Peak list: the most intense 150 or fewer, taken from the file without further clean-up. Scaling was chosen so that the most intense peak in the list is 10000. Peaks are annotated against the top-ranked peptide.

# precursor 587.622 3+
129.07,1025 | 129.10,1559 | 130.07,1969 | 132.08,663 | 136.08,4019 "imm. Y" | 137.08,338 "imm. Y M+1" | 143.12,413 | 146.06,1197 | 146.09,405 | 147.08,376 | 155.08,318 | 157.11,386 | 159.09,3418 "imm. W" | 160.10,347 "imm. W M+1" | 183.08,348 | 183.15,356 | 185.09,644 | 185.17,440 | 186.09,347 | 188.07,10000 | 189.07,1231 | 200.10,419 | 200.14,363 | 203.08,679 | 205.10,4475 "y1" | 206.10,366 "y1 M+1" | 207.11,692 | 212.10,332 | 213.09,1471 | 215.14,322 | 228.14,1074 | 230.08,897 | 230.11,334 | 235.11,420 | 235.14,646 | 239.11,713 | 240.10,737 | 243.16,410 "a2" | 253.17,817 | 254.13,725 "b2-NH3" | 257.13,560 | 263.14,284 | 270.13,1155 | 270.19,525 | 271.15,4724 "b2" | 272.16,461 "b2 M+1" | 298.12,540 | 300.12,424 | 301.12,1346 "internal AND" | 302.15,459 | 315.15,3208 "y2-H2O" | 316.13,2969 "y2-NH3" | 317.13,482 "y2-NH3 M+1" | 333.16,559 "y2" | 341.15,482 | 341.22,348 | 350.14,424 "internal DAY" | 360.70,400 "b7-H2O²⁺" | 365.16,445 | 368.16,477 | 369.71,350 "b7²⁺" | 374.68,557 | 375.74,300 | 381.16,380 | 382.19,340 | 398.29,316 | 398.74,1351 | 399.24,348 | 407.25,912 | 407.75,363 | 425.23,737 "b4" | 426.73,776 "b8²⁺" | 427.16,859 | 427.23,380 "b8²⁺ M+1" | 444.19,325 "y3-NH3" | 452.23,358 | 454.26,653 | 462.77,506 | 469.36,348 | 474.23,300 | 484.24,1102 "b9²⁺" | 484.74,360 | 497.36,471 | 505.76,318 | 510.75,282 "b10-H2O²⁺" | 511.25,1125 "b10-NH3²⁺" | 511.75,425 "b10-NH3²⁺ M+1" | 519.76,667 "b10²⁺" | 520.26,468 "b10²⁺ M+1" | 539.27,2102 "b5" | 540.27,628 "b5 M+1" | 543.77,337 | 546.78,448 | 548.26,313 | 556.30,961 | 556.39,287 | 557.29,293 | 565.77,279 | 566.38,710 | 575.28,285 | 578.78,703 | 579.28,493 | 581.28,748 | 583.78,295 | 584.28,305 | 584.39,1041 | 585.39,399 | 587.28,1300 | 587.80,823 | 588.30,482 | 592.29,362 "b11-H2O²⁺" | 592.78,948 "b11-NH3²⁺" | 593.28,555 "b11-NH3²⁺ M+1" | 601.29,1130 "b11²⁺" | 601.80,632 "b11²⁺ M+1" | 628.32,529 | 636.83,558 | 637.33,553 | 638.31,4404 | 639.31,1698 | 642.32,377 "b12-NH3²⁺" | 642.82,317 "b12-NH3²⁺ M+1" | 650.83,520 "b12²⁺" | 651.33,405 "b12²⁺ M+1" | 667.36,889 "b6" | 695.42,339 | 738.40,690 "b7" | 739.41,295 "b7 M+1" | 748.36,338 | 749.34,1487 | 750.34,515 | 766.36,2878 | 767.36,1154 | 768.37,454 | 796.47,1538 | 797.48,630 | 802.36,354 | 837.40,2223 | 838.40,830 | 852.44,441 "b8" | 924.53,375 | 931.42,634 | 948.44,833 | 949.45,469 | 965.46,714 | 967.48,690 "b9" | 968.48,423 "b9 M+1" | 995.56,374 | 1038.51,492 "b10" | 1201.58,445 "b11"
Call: RNPGNKANDAYVQQW
Est. probability: 0.99
Molecular formula: C76H113N25O24
Explained intensity: 37%
Bonds covered: 12 of 14
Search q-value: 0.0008
Protein: Alginate export domain-containing protein (NITMOv2_4425, A0A0K2GIM6)
Termini: one end was not made by the enzyme

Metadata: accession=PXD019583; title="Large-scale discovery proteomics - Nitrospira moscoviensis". In terms of species, the sample is from Nitrospira moscoviensis. Sample conditions: strain: M-1; genome: NZ_CP011801.1; material: cells; medium: NOB mineral salts medium with nitrite; setting: membrane bioreactor, steady state; extract: membrane protein fraction (DDM solubilised). The proteins had been digested by chymotrypsin. Instrument | Q Exactive.